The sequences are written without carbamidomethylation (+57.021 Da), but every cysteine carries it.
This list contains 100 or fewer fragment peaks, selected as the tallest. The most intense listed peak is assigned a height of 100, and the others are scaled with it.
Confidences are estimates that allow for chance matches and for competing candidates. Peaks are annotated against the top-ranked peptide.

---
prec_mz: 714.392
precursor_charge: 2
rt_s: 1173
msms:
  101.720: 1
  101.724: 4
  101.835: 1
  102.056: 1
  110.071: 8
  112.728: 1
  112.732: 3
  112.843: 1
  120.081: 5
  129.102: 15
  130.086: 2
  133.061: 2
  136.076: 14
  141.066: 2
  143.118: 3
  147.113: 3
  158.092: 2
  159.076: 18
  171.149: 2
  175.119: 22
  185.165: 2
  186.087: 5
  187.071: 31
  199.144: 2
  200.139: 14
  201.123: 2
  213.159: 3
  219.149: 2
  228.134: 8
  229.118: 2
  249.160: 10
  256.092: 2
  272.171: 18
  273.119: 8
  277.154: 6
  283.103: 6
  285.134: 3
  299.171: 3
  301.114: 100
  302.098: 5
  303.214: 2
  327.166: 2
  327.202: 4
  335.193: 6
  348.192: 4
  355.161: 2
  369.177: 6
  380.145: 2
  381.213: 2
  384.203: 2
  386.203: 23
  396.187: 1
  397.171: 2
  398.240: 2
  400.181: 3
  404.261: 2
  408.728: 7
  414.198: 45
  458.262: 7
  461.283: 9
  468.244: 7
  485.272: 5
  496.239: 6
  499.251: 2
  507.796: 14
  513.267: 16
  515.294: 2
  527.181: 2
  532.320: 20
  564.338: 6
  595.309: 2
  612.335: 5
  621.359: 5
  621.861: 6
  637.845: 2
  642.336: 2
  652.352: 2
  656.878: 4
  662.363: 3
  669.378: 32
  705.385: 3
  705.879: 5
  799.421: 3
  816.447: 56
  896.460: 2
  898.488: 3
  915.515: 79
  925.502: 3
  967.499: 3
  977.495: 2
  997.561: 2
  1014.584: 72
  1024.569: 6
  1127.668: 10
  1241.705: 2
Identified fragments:
imm(H)	110.071
imm(F)	120.081
y1-NH3+	158.092
a2+	159.076
int VV-CO	171.149
y1+	175.119
int IV-CO	185.165
int AN	186.087
b2+	187.071
int VV	199.144
int NI-CO	200.139
int IV	213.159
int NI	228.134
a3+	273.119
b3-H2O+	283.103
int FH	285.134
int ANI	299.171
b3+	301.114
y2+	303.214
int NIV	327.202
y6++	335.193
int VFH	384.203
a4+	386.203
b4-H2O+	396.187
b4-NH3+	397.171
int ANIV	398.240
y3+	404.261
y7++	408.728
b4+	414.198
y8++	458.262
y4+	461.283
a5+	485.272
b5-NH3+	496.239
y9++	507.796
b5+	513.267
y5-NH3+	515.294
y5+	532.320
y10++	564.338
b6-NH3+	595.309
b6+	612.335
y11++	621.359
y11++ M+1	621.861
y6-NH3+	652.352
y12++	656.878
y6+	669.378
precursor-H2O++	705.385
precursor-NH3++	705.879
y7-NH3+	799.421
y7+	816.447
b8+	896.460
y8-NH3+	898.488
y8+	915.515
b9+	967.499
y9-NH3+	997.561
y9+	1014.584
y10+	1127.668
y11+	1241.705
Rank 1: DANIVVFHAGTKR
ID confidence: very high, 99%
Modifications: none
Chemical formula: C63H102N20O18
Calculated mass: 1426.7681 Da
Bonds covered: 12 of 12
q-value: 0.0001
Protein's organism: Acetivibrio thermocellus
Residues the ladder does not order: none

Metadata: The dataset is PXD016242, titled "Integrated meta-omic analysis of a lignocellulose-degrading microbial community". Recorded for this sample: organism: SEM1b microbial consortium (Ruminiclostridium thermocellum, Coprothermobacter proteolyticus, Methanothermobacter thermautotrophicus and others); material: cells from culture; medium: spruce cellulose medium; time: 23 h. Enzyme used for proteolysis: trypsin. Instrument: Q Exactive; fragmentation: HCD.